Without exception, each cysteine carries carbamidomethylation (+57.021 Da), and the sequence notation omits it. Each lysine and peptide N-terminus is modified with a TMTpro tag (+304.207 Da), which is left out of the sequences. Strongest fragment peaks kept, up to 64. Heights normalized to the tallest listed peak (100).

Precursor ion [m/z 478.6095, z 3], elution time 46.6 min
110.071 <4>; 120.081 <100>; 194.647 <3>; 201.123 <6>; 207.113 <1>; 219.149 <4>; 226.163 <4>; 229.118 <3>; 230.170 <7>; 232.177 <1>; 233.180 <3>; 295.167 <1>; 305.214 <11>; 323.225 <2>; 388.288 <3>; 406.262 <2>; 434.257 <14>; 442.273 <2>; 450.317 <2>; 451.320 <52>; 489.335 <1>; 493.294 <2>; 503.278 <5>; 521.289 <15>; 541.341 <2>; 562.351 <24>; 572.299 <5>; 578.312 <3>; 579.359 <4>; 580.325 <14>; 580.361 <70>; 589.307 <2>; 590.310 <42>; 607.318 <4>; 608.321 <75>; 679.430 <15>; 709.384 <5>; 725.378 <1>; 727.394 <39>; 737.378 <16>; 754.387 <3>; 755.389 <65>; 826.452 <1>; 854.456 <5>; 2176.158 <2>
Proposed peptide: ESSFVEK
Match probability: 0.99
PTMs: only the fixed ones
Theoretical neutral mass: 1432.8059 Da
Mass error: +0.5 ppm
Matched intensity: 90%
Bond coverage: 6 of 6
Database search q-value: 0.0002
Neutral mass: 1432.807 Da
Residues whose order the peaks leave open: none
Assigned peaks:
imm. F 120.081
VE-CO internal 201.123
y1++ 226.163
VE internal 229.118
whole tag 305.214
a1 406.262
b1 434.257
y1 451.320
a2 493.294
b2-H2O 503.278
b2 521.289
y2-H2O 562.351
a3 580.325
y2 580.361
b3-H2O 590.310
b3 608.321
y3 679.430
a4 727.394
b4-H2O 737.378
b4 755.389
b5 854.456

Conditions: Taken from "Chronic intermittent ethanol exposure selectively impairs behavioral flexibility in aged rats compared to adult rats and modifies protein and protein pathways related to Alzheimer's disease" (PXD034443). The sample was prepared from Rattus norvegicus. Sample details: material: hippocampus; time: young adult (8 weeks old at start); tmt mix: ethanol gavage and water gavage rats; fraction: 22. Digested with trypsin. What were the spectra measured on? Q Exactive HF.